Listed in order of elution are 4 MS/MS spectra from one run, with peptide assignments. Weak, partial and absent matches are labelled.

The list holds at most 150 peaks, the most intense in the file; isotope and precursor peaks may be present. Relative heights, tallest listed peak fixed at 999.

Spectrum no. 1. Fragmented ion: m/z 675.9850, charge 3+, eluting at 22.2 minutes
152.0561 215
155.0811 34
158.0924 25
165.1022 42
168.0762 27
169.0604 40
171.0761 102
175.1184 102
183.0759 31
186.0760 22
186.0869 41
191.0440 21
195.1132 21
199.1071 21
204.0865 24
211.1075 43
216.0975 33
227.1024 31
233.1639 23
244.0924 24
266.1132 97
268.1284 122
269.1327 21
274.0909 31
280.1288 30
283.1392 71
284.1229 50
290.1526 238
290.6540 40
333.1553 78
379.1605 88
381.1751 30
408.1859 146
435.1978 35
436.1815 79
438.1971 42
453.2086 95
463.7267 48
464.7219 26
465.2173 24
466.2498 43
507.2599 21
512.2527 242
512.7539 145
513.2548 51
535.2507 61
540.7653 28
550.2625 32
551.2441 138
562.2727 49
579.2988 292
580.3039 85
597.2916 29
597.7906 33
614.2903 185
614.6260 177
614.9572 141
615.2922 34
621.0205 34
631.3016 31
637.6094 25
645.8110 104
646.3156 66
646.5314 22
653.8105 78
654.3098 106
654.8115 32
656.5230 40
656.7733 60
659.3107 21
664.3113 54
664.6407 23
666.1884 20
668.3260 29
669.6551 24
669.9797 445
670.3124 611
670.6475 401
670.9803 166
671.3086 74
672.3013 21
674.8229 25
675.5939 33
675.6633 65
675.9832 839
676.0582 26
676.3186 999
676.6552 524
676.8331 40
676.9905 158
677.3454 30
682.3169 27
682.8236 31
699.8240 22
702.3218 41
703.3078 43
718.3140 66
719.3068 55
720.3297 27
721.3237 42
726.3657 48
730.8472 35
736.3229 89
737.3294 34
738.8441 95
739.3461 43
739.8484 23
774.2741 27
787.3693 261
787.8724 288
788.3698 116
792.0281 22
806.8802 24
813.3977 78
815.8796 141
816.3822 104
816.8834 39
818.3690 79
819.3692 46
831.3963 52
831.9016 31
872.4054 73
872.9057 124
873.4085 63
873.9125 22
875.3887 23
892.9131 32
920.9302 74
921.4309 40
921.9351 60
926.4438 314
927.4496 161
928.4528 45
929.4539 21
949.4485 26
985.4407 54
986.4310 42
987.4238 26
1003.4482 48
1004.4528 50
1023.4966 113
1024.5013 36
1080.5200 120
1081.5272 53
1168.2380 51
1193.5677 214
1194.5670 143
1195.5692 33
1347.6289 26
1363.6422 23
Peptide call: QGPP[+15.9949]GPP[+15.9949]GP[+15.9949]P[+15.9949]GPP[+15.9949]SFP[+15.9949]GPHR
Chance of being right: 70%
Runners-up: n/a
Ion assignments: int(GP) (155.0811), a2 (158.0924), b2-H2O (168.0762), b2-NH3 (169.0604), int(P[+15.9949]G) (171.0761), y1 (175.1184), b2 (186.0869), int(P[+15.9949]P[+15.9949]-CO) (199.1071), int(PP[+15.9949]) (211.1075), int(P[+15.9949]P[+15.9949]) (227.1024), b3-NH3 (266.1132), int(GPP[+15.9949]) (268.1284), int(GPP[+15.9949]) isotope (269.1327), b3 (283.1392), int(P[+15.9949]GP[+15.9949]) (284.1229), y5++ (290.1526), y5++ isotope (290.6540), b4-NH3 (379.1605), int(P[+15.9949]GPP[+15.9949]) (381.1751), b5-H2O (435.1978), b5-NH3 (436.1815), int(P[+15.9949]GPP[+15.9949]G) (438.1971), b5 (453.2086), y8++ (463.7267), y4 (466.2498), y9++ (512.2527), y9++ isotope (512.7539), y9++ 2nd isotope (513.2548), int(PP[+15.9949]GPP[+15.9949]G) (535.2507), y10++ (540.7653), b6 (550.2625), int(P[+15.9949]GPP[+15.9949]GP[+15.9949]) (551.2441), y5-NH3 (562.2727), y5 (579.2988), y5 isotope (580.3039), y11++ (597.2916), y11++ isotope (597.7906), y18+++ (614.2903), y18+++ isotope (614.6260), y18+++ 2nd isotope (614.9572), y18+++ 3rd isotope (615.2922), y12++ (653.8105), y12++ isotope (654.3098), y12++ 2nd isotope (654.8115), prec-H2O+++ (669.9797), prec-NH3+++ (670.3124), prec-NH3+++ isotope (670.6475), prec-NH3+++ 2nd isotope (670.9803), prec-NH3+++ 3rd isotope (671.3086), prec+++ (675.9832), prec+++ isotope (676.3186), prec+++ 2nd isotope (676.6552), prec+++ 3rd isotope (676.9905), y13++ (682.3169), y13++ isotope (682.8236), b8-H2O (702.3218), b8-NH3 (703.3078), b8 (720.3297), y6 (726.3657), y14++ (738.8441), y14++ isotope (739.3461), y14++ 2nd isotope (739.8484), y15++ (787.3693), y15++ isotope (787.8724), y15++ 2nd isotope (788.3698), y16-H2O++ (806.8802), y7 (813.3977), y16++ (815.8796), y16++ isotope (816.3822), y16++ 2nd isotope (816.8834), y17++ (872.4054), y17++ isotope (872.9057), y17++ 2nd isotope (873.4085), y17++ 3rd isotope (873.9125), y18++ (920.9302), y18++ isotope (921.4309), y18++ 2nd isotope (921.9351), y8 (926.4438), y8 isotope (927.4496), y8 2nd isotope (928.4528), y8 3rd isotope (929.4539), y19++ (949.4485), b11-H2O (985.4407), b11 (1003.4482), b11 isotope (1004.4528), y9 (1023.4966), y9 isotope (1024.5013), y10 (1080.5200), y10 isotope (1081.5272), y11 (1193.5677), y11 isotope (1194.5670), y11 2nd isotope (1195.5692), y13 (1363.6422)

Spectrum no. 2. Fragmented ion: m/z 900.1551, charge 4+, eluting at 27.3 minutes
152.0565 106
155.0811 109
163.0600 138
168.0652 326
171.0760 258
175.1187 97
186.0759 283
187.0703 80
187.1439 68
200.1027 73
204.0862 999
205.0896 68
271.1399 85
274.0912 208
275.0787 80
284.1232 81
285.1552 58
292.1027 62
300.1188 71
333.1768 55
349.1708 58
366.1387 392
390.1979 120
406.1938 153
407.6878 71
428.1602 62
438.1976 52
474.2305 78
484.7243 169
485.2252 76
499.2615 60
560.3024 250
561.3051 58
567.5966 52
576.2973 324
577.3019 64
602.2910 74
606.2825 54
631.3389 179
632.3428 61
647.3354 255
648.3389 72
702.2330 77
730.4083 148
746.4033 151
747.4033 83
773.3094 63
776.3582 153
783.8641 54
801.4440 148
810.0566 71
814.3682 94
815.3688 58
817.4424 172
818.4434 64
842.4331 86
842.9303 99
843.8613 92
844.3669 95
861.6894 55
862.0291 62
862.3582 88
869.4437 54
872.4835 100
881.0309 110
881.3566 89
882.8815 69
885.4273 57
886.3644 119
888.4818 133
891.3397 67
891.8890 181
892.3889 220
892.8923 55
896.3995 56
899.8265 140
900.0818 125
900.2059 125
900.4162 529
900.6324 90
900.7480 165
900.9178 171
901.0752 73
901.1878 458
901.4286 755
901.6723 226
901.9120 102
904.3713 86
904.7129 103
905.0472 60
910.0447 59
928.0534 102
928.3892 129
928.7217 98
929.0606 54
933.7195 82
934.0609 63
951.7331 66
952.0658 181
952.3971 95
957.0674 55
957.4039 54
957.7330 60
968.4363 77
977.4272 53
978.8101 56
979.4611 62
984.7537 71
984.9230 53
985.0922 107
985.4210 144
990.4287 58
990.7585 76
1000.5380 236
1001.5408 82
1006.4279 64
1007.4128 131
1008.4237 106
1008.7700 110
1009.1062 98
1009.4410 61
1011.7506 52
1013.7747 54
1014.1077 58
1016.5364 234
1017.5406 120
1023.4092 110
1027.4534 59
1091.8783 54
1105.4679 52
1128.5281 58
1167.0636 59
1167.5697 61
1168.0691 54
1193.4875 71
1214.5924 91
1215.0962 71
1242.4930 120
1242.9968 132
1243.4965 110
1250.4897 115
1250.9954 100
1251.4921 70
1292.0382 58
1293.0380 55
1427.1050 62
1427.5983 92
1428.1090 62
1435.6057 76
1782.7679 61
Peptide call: GSEGS[+79.9663]PGHPGQPGPPGPPGAPGPC[+57.0215]C[+57.0215]GGVGAAAIAGIGGEK isolated at M+1
Chance of being right: 40%
Runners-up: n/a
Ion assignments: y3 (333.1768), y4 (390.1979), y12-NH3++ (499.2615), y6 (560.3024), y6 isotope (561.3051), y7 (631.3389), y7 isotope (632.3428), y18-NH3++ (814.3682), b24++ (1105.4679), b27-H3PO4++ (1193.4875), b27++ (1242.4930), b27++ isotope (1242.9968), b27++ 2nd isotope (1243.4965), b28++ (1292.0382), b32++ (1427.1050), b32++ isotope (1427.5983), b32++ 2nd isotope (1428.1090)

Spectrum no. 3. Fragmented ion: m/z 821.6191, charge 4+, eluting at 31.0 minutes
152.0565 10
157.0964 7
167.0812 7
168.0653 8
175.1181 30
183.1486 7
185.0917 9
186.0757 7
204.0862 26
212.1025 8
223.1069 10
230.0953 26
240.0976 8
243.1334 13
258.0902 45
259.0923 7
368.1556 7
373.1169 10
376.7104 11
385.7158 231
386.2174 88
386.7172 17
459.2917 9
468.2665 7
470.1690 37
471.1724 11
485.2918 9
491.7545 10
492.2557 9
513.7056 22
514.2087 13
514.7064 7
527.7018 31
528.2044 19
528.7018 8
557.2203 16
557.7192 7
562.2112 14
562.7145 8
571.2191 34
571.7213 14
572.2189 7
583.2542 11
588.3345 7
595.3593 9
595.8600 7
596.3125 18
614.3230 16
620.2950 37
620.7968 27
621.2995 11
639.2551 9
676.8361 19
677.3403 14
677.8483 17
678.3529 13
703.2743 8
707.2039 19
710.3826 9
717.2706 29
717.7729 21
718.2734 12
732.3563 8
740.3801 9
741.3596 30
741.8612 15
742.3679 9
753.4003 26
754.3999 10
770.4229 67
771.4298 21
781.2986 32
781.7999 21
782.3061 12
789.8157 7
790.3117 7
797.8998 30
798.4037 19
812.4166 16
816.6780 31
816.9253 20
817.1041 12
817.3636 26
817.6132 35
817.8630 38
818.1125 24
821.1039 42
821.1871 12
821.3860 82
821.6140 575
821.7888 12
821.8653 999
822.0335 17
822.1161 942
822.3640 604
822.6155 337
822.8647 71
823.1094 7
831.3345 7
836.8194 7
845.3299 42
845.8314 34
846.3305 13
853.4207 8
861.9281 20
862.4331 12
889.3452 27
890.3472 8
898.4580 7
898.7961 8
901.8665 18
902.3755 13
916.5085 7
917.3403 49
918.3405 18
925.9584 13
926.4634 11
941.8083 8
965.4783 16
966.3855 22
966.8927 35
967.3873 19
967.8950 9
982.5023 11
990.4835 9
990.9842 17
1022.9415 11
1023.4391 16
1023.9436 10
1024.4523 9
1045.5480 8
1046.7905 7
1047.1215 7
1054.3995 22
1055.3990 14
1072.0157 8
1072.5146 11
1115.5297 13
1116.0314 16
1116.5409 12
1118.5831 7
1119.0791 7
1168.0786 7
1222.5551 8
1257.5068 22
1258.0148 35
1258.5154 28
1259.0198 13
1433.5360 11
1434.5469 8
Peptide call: C[+39.9949]SC[+57.0215]C[+57.0215]RPLHSYEQQLELPC[+57.0215]PDPSTPGRR
Chance of being right: 70%
Runners-up: n/a
Ion assignments: int(PS-CO) (157.0964), int(PS-H2O) (167.0812), y1 (175.1181), int(PS) (185.0917), int(PC[+57.0215]-CO) (230.0953), int(LE) (243.1334), int(PC[+57.0215]) (258.0902), int(PC[+57.0215]) isotope (259.0923), int(C[+57.0215]PD) (373.1169), y7-H2O++ (376.7104), y7++ (385.7158), y7++ isotope (386.2174), y7++ 2nd isotope (386.7172), y4-NH3 (468.2665), int(PC[+57.0215]PD) (470.1690), int(PC[+57.0215]PD) isotope (471.1724), y4 (485.2918), y9++ (491.7545), y9++ isotope (492.2557), b8++ (527.7018), b8++ isotope (528.2044), b8++ 2nd isotope (528.7018), b9-H2O++ (562.2112), b9-H2O++ isotope (562.7145), b9++ (571.2191), b9++ isotope (571.7213), b9++ 2nd isotope (572.2189), int(PSTPGR) (596.3125), y11++ (620.2950), y11++ isotope (620.7968), y11++ 2nd isotope (621.2995), y12++ (676.8361), y12++ isotope (677.3403), y12++ 2nd isotope (677.8483), y12++ 3rd isotope (678.3529), b5 (707.2039), b11++ (717.2706), b11++ isotope (717.7729), b11++ 2nd isotope (718.2734), y13-H2O++ (732.3563), y13++ (741.3596), y13++ isotope (741.8612), y13++ 2nd isotope (742.3679), y7-NH3 (753.4003), y7-NH3 isotope (754.3999), y7 (770.4229), y7 isotope (771.4298), b12++ (781.2986), b12++ isotope (781.7999), b12++ 2nd isotope (782.3061), y14++ (797.8998), y14++ isotope (798.4037), prec-H2O++++ (817.1041), prec-NH3++++ (817.3636), prec-NH3++++ isotope (817.6132), prec-NH3++++ 2nd isotope (817.8630), prec-NH3++++ 3rd isotope (818.1125), prec++++ (821.6140), prec++++ isotope (821.8653), prec++++ 2nd isotope (822.1161), prec++++ 3rd isotope (822.3640), b13-NH3++ (836.8194), b13++ (845.3299), b13++ isotope (845.8314), b13++ 2nd isotope (846.3305), y15-NH3++ (853.4207), y15++ (861.9281), y15++ isotope (862.4331), a7 (889.3452), a7 isotope (890.3472), b14++ (901.8665), b14++ isotope (902.3755), b7 (917.3403), b7 isotope (918.3405), y16++ (925.9584), y16++ isotope (926.4634), y9-NH3 (965.4783), b15++ (966.3855), b15++ isotope (966.8927), b15++ 2nd isotope (967.3873), b15++ 3rd isotope (967.8950), y9 (982.5023), y17++ (990.4835), y17++ isotope (990.9842), b16++ (1022.9415), b16++ isotope (1023.4391), b16++ 2nd isotope (1023.9436), b16++ 3rd isotope (1024.4523), b8 (1054.3995), b8 isotope (1055.3990), y18++ (1072.0157), y18++ isotope (1072.5146), y19++ (1115.5297), y19++ isotope (1116.0314), y19++ 2nd isotope (1116.5409), y11-NH3 (1222.5551), b20++ (1257.5068), b20++ isotope (1258.0148), b20++ 2nd isotope (1258.5154), b20++ 3rd isotope (1259.0198), b11 (1433.5360), b11 isotope (1434.5469)

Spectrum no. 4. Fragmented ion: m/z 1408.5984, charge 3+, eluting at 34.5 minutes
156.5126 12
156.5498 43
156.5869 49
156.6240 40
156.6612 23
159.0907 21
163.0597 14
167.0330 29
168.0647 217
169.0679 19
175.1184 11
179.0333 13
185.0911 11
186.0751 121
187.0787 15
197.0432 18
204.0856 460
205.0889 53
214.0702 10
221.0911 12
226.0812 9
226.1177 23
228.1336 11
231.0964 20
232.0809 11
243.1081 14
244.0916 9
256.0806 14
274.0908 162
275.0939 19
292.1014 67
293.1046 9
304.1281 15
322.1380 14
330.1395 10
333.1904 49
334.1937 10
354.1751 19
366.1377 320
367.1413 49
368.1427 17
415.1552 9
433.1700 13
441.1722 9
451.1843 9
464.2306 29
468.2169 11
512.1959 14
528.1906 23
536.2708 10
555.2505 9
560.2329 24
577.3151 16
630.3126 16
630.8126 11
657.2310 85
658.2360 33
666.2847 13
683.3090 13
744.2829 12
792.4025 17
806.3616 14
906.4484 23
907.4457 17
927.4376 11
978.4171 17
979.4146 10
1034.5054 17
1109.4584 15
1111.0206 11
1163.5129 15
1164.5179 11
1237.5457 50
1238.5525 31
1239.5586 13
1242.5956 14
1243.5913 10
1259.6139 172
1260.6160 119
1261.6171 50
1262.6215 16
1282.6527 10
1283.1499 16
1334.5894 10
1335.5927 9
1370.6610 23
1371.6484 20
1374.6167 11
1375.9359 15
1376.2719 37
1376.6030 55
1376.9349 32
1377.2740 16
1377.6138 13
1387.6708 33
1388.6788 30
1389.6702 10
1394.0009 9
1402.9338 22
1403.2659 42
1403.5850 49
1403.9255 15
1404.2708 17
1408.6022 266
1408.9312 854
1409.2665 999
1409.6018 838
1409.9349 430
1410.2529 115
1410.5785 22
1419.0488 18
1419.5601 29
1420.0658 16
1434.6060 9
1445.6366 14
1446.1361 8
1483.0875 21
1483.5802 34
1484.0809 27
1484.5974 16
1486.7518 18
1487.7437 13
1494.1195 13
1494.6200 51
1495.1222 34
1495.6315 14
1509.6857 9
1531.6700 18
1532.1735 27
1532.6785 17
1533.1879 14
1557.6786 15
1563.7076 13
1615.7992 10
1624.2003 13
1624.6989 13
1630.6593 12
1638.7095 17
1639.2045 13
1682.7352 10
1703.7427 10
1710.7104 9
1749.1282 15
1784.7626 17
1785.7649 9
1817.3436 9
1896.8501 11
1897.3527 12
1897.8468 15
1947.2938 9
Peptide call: YGTELNQGDMKPPSYDS[+79.9663]DEGNETEVQPQQNSQLMWK
Chance of being right: 40%
Runners-up: YGTELNQGDMKPPSY[+79.9663]DSDEGNETEVQPQQNSQLMWK (35%); YGTELNQGDMKPPSYDSDEGNET[+79.9663]EVQPQQNSQLMWK (10%); YGTELNQGDMKPPS[+79.9663]YDSDEGNETEVQPQQNSQLMWK (10%)
These differ only in where the modification sits.
Ion assignments (top candidate): imm W (159.0907), b2 (221.0911), b3-H2O (304.1281), b3 (322.1380), int(QNS) (330.1395), y2 (333.1904), y2 isotope (334.1937), int(QPQ) (354.1751), int(NQGD) (415.1552), b4-H2O (433.1700), b4 (451.1843), y3 (464.2306), int(PQQN) (468.2169), int(PQQNS) (555.2505), int(PPSYD) (560.2329), y4 (577.3151), y10++ (630.3126), y10++ isotope (630.8126), int(PQQNSQ) (683.3090), y6 (792.4025), b7 (806.3616), y7 (906.4484), y7 isotope (907.4457), b9 (978.4171), b9 isotope (979.4146), y8 (1034.5054), b10 (1109.4584), b11 (1237.5457), b11 isotope (1238.5525), b11 2nd isotope (1239.5586), y10-NH3 (1242.5956), y10-NH3 isotope (1243.5913), y10 (1259.6139), y10 isotope (1260.6160), y10 2nd isotope (1261.6171), y10 3rd isotope (1262.6215), b12 (1334.5894), b12 isotope (1335.5927), y11-NH3 (1370.6610), prec-H3PO4+++ (1375.9359), prec-H3PO4+++ isotope (1376.2719), prec-H3PO4+++ 2nd isotope (1376.6030), prec-H3PO4+++ 3rd isotope (1376.9349), y11 (1387.6708), y11 isotope (1388.6788), y11 2nd isotope (1389.6702), prec-NH3+++ (1402.9338), prec-NH3+++ isotope (1403.2659), prec+++ (1408.6022), prec+++ isotope (1408.9312), prec+++ 2nd isotope (1409.2665), prec+++ 3rd isotope (1409.6018), b25++ (1419.0488), b25++ isotope (1419.5601), b25++ 2nd isotope (1420.0658), b26++ (1483.0875), b26++ isotope (1483.5802), b26++ 2nd isotope (1484.0809), y12 (1486.7518), y12 isotope (1487.7437), y25++ (1494.1195), y13 (1615.7992)

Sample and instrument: Enzyme: trypsin. Precursor fragmentation: HCD.